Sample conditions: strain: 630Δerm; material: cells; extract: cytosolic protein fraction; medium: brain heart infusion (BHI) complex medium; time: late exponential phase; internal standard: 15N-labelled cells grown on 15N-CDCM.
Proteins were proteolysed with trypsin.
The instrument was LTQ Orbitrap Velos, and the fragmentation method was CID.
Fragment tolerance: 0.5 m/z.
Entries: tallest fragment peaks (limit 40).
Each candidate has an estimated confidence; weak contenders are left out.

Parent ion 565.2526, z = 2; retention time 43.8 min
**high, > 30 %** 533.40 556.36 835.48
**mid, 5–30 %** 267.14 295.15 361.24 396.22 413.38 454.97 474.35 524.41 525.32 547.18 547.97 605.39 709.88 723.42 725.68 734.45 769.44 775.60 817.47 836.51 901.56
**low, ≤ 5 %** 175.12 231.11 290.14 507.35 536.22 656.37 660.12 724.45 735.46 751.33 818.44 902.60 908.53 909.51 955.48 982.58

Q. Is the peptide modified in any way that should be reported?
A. Modified: yes (oxidation on M1).

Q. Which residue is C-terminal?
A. R = arginine.

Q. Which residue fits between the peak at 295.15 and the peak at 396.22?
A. Delta = 101.07; match: threonine (T) (residue mass 101.05).

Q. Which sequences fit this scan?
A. M[Oxidation]FTEMIADR
Match probability: 0.99

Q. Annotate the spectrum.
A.
ion	m/z
y1	175.12
y2	290.14
y3	361.24
y4	474.35
y5	605.39
y6	734.45
y7	835.48
y8	982.58
b2	295.15
b3	396.22
b4	525.32
b5	656.37
b6	769.44
b8	955.48
y7-H2O	817.47
b4-H2O	507.35
b6-H2O	751.33
a2	267.14
prec-H2O++	556.36
y6 isotope	735.46
y7 isotope	836.51